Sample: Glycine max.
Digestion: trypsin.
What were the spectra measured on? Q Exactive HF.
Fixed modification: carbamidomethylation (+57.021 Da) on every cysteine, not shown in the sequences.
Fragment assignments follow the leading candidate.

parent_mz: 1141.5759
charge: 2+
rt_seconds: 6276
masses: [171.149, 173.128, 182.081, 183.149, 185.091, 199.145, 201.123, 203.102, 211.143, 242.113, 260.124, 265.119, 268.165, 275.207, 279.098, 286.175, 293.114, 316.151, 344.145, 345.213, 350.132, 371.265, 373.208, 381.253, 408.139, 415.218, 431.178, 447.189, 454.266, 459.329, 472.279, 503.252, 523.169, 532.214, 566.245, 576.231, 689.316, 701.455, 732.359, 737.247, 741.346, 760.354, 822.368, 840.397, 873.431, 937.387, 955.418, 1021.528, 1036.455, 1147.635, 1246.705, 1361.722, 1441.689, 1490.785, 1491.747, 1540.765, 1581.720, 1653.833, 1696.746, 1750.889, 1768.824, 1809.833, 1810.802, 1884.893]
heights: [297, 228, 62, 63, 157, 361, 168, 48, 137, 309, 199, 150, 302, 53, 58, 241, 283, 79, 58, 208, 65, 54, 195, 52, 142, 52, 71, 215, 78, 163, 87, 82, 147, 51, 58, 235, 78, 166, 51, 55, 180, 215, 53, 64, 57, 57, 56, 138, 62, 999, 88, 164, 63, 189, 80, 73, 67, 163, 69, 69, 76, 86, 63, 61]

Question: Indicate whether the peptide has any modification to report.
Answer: Negative.

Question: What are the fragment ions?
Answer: 171.149 = a2, 199.145 = b2, 268.165 = b3-H2O, 275.207 = y2, 286.175 = b3, 316.151 = internal SID, 344.145 = internal IDD, 350.132 = internal AYD, 371.265 = y3-NH3, 381.253 = b4-H2O, 408.139 = internal DYE, 415.218 = internal VSID, 431.178 = internal SIDD, 447.189 = internal PAYD, 459.329 = y4, 523.169 = internal DDYE, 576.231 = internal PAYDE, 689.316 = internal PAYDEL, 701.455 = y6, 1036.455 = b9, 1147.635 = y10, 1246.705 = y11, 1361.722 = y12, 1490.785 = y13, 1653.833 = y14

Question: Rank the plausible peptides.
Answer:
1. VVSIDDYEDVPAYDELALKK (99%)

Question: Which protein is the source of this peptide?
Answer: Cysteine proteinase (LOC100791699, I1M8Q5), residues 272 to 291 (shared; other genes: 1).

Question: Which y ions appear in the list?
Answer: y2, y4, y6, y10, y11, y12, y13 and y14.